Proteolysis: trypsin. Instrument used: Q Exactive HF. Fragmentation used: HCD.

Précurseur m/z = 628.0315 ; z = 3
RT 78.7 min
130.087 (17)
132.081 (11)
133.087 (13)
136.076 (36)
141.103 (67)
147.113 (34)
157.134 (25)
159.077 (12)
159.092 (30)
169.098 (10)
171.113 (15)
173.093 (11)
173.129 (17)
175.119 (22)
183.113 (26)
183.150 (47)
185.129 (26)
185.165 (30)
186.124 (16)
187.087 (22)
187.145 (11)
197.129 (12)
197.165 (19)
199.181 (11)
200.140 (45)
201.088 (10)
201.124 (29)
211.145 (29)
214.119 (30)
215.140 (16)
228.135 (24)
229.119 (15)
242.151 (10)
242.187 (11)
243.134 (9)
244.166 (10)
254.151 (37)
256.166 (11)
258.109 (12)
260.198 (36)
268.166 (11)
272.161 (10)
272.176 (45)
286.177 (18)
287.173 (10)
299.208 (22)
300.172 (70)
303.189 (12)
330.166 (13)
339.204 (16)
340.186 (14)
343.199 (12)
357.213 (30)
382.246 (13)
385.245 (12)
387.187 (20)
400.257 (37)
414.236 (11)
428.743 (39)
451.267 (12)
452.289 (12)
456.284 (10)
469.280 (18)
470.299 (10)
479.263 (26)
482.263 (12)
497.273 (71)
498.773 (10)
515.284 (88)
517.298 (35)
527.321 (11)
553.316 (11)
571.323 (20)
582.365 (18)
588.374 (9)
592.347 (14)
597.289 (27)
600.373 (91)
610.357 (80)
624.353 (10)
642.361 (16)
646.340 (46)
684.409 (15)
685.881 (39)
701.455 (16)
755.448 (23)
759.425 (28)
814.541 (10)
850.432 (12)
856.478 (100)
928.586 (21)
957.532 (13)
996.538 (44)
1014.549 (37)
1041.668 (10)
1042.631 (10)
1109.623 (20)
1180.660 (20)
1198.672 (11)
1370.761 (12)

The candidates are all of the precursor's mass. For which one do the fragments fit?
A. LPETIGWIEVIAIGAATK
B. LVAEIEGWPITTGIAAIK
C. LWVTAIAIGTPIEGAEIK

Choose C, LWVTAIAIGTPIEGAEIK.

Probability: 0.99
Fragment matches: 147.11 [y_1], 260.20 [y_2], 517.30 [y_5], 646.34 [y_6], 759.43 [y_7], 856.48 [y_8], 428.74 [y_8^2+], 957.53 [y_9], 479.26 [y_9^2+], 1014.55 [y_10], 1198.67 [y_12], 300.17 [b_2], 571.32 [b_5], 684.41 [b_6], 755.45 [b_7], 130.09 [y_1-17], 242.19 [y_2-18], 996.54 [y_10-18], 498.77 [y_10-18^2+], 1109.62 [y_11-18], 1180.66 [y_12-18], 553.32 [b_5-18], 272.18 [a_2], 242.15 [internal AIG], 254.15 [internal VTA-18], 256.17 [internal AIA], 258.11 [internal EGA], 268.17 [internal TAI-18], 272.16 [internal VTA], 286.18 [internal TAI], 340.19 [internal PIE], 343.20 [internal AIGT], 357.21 [internal TAIA], 385.25 [internal VTAI], 597.29 [internal PIEGAE], 159.09 [immonium W]